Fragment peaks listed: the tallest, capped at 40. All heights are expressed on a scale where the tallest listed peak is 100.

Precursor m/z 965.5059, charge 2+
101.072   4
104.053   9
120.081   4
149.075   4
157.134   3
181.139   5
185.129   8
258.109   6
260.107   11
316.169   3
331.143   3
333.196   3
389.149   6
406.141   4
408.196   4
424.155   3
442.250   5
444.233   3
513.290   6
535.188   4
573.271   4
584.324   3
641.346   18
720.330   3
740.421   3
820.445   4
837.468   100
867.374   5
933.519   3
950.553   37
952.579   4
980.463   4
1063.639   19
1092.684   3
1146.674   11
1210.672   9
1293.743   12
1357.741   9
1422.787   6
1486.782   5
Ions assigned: 181.139 y1; 442.250 y3; 513.290 y4; 584.324 y5; 641.346 y6; 740.421 y7; 837.468 y8; 950.553 y9; 1063.639 y10; 1210.672 y11; 1357.741 y12; 1486.782 y13; 185.129 b2; 316.169 b3; 444.233 b4; 573.271 b5; 867.374 b7; 980.463 b8; 820.445 y8-NH3; 933.519 y9-NH3; 1146.674 y11-CH4SO; 1293.743 y12-CH4SO; 1422.787 y13-CH4SO; 157.134 a2; 258.109 QE internal; 260.107 MQ internal; 331.143 AMQ internal; 389.149 MQE internal; 406.141 EFM[Oxidation]-H2O internal; 408.196 FM[Oxidation]I internal; 424.155 EFM[Oxidation] internal; 101.072 imm(Q); 104.053 imm(M); 120.081 imm(F)
Rank 1: LAMQEFM[Oxidation]ILPVGAANFR[Label:13C(6)]
Confidence: high, 99%
Not ruled out: none
Molecular formula: C81[13C]6H138N22O23S2 | Theoretical neutral mass: 1928.9948 Da | Bonds covered: 14 of 16 | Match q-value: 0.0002

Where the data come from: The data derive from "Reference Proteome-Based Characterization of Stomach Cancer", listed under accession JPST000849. Species of origin: Homo sapiens. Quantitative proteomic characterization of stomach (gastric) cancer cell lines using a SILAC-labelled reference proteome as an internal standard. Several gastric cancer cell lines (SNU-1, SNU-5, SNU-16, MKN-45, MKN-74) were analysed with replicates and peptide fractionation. The sample: strain: SNU-1; material: cells; health: stomach cancer; fraction: fraction 7. Enzymatic digestion was performed using trypsin. The peptide ions were fragmented by HCD; the mass spectrometer was Q Exactive.